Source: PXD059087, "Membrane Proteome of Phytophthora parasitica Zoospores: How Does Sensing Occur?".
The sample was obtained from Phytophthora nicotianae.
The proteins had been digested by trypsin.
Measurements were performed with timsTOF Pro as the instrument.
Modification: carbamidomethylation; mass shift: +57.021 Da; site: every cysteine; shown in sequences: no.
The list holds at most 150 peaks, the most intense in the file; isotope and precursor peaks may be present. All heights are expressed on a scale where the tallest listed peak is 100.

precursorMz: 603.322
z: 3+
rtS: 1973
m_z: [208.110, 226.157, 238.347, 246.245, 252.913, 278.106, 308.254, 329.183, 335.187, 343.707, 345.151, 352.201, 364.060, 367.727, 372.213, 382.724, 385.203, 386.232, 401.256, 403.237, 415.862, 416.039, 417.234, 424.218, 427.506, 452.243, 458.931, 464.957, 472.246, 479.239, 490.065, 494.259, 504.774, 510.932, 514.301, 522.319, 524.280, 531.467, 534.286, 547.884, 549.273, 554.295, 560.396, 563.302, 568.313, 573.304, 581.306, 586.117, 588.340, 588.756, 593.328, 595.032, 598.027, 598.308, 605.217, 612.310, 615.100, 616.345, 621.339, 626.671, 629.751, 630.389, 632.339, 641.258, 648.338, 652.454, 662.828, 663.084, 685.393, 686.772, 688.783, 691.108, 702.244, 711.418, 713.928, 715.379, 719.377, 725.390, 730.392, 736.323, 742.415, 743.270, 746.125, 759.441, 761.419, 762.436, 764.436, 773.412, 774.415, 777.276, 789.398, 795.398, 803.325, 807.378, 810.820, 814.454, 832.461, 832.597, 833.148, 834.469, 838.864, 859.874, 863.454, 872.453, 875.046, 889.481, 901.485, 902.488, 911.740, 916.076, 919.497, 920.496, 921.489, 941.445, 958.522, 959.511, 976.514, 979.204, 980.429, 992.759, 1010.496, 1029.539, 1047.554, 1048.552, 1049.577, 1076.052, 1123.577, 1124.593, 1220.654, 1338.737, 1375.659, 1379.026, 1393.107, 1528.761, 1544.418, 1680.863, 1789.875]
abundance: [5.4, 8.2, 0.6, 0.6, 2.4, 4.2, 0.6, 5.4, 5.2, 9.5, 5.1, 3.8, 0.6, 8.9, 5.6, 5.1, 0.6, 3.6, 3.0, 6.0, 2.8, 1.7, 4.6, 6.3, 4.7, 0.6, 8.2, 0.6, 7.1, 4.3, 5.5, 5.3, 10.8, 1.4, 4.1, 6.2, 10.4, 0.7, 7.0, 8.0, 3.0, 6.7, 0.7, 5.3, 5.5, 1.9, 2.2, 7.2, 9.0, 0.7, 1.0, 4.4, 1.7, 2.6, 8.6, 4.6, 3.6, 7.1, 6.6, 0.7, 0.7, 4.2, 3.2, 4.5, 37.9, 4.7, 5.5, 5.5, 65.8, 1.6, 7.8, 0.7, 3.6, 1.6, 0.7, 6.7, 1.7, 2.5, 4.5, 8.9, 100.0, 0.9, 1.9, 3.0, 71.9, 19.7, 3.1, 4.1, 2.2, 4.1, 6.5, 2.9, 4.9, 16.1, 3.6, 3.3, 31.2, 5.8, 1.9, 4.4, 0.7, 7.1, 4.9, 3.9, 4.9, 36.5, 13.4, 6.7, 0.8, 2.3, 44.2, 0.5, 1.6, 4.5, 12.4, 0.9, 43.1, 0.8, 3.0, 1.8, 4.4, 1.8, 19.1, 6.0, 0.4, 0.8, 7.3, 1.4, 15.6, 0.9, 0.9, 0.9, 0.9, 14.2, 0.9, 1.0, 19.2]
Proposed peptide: KFDSIGIASFGPVDLNK [90%]
Chemical formula: C83H130N20O25
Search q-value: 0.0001
Protein: fructokinase (AM587_10015430, W2K2V3)
Location: 52-68
Organism: Phytophthora nicotianae
Stretches of unproven order: K1-G6, V13-K17
Fragment matches:
mz,ion
588.340,y5
685.393,y6
742.415,y7
889.481,y8
976.514,y9
1047.554,y10
524.280,y10^2
648.338,b6
761.419,b7
832.461,b8
919.497,b9
1123.577,b11
472.246,y4-17
725.390,y7-17
872.453,y8-17
1029.539,y10-18
573.304,b5-18
372.213,b7-18^2
814.454,b8-18
901.485,b9-18
329.183,int(GIAS)
902.488,b9-18 isotope
920.496,b9 isotope
1048.552,y10 isotope